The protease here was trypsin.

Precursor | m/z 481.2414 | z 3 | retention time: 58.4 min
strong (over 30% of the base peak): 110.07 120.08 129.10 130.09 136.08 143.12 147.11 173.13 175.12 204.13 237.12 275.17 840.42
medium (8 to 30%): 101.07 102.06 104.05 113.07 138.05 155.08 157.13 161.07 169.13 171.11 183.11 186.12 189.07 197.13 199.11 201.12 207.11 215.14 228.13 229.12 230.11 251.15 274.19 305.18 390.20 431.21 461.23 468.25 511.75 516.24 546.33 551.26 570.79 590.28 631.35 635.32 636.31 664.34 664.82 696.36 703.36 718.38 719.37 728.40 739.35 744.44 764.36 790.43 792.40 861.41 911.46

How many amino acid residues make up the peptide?
A total of 14 residues.

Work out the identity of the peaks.
| m/z | ion |
|---|---|
| 147.11 | y1 |
| 204.13 | y2 |
| 275.17 | y3 |
| 390.20 | y4 |
| 461.23 | y5 |
| 590.28 | y6 |
| 703.36 | y7 |
| 840.42 | y8 |
| 911.46 | y9 |
| 570.79 | y11^2+ |
| 636.31 | y12^2+ |
| 664.82 | y13^2+ |
| 171.11 | b2 |
| 739.35 | b7 |
| 129.10 | y1-H2O |
| 130.09 | y1-NH3 |
| 186.12 | y2-H2O |
| 511.75 | y10-NH3^2+ |
| 143.12 | a2 |
| 101.07 | Imm-Q |
| 102.06 | Imm-E |
| 104.05 | Imm-M |
| 110.07 | Imm-H |

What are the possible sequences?
IGMTQAHLEADAGK
Assignment confidence: firm

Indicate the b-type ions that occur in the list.
b2 and b7.

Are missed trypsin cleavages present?
Zero missed sites.

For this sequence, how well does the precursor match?
We calculate m/z 481.2416, so the error is -0.5 ppm.